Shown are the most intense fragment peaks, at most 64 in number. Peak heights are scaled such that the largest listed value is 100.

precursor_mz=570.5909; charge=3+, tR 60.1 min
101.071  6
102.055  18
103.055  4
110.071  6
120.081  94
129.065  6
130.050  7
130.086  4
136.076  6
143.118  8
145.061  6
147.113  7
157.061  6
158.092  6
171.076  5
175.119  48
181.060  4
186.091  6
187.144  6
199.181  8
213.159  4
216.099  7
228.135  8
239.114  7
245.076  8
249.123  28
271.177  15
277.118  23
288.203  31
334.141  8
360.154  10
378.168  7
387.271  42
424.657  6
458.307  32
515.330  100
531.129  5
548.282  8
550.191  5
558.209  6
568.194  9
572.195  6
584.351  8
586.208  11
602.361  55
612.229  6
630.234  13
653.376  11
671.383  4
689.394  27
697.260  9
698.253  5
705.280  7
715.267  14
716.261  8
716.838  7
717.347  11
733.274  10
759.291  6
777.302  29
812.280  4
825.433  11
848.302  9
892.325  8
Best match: FETIDFDESSGAVLR, carrying an aluminium ion in place of three protons (+23.958 Da) at an undetermined site (probable, 90%)
Identified fragments:
101.071  6 = int GA-CO
102.055  18 = Imm-E
103.055  4 = ?
110.071  6 = ?
120.081  94 = Imm-F
129.065  6 = int GA
130.050  7 = ?
130.086  4 = ?
136.076  6 = ?
143.118  8 = ?
145.061  6 = int SG
147.113  7 = ?
157.061  6 = ?
158.092  6 = y1-NH3
171.076  5 = ?
175.119  48 = y1
181.060  4 = ?
186.091  6 = ?
187.144  6 = ?
199.181  8 = ?
213.159  4 = int VL
216.099  7 = int SGA
228.135  8 = int GAV
239.114  7 = ?
245.076  8 = int DE
249.123  28 = a2
271.177  15 = y2-NH3
277.118  23 = b2
288.203  31 = y2
334.141  8 = ?
360.154  10 = b3-H2O
378.168  7 = b3
387.271  42 = y3
424.657  6 = ?
458.307  32 = y4
515.330  100 = y5
531.129  5 = int D[Cation:Al]FDE
548.282  8 = ?
550.191  5 = ?
558.209  6 = ?
568.194  9 = ?
572.195  6 = ?
584.351  8 = y6-H2O
586.208  11 = ?
602.361  55 = y6
612.229  6 = b5-H2O
630.234  13 = b5
653.376  11 = ?
671.383  4 = y7-H2O
689.394  27 = y7
697.260  9 = ?
698.253  5 = ?
705.280  7 = ?
715.267  14 = ?
716.261  8 = ?
716.838  7 = ?
717.347  11 = ?
733.274  10 = ?
759.291  6 = b6-H2O
777.302  29 = b6
812.280  4 = ?
825.433  11 = ?
848.302  9 = ?
892.325  8 = b7

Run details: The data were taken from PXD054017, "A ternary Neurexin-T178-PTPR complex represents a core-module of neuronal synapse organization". The study's record names Mus musculus and Rattus norvegicus. The digestion used trypsin.